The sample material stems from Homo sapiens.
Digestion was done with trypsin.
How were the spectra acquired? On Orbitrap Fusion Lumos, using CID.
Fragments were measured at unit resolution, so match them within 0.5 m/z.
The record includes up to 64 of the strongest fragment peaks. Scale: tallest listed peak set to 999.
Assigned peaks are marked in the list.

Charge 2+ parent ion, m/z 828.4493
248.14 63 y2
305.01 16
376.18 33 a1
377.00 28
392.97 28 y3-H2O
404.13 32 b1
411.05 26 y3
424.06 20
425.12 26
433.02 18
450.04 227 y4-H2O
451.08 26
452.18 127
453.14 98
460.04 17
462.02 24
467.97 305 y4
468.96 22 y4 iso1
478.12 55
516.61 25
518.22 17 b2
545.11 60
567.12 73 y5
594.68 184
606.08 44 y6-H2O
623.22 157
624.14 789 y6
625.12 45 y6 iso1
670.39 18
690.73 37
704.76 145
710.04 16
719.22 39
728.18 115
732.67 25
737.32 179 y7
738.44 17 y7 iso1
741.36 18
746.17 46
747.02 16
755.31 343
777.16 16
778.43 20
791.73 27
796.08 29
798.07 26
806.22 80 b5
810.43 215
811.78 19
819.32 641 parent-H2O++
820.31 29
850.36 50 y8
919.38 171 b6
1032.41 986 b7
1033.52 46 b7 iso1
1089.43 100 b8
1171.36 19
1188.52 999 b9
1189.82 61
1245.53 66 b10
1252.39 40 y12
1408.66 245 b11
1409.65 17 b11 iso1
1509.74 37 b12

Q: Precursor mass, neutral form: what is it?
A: It comes to 1654.884 Da, via (m/z − 1.00728) × 2.

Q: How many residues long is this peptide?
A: It has 13 residues.

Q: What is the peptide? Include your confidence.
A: (tmtpro)-VNNSSLIGVGYTQ
Match confidence: confident, 99%

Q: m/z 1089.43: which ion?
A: The peak at m/z 1089.43 is b8: the first 8 residues (VNNSSLIG), charge 1+.

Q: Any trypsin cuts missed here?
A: Zero.

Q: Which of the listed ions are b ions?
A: b1, b2, b5, b6, b7, b8, b9, b10, b11 and b12.

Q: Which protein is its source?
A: Non-selective voltage-gated ion channel VDAC2 (VDAC2, P45880), residues 248 to 260.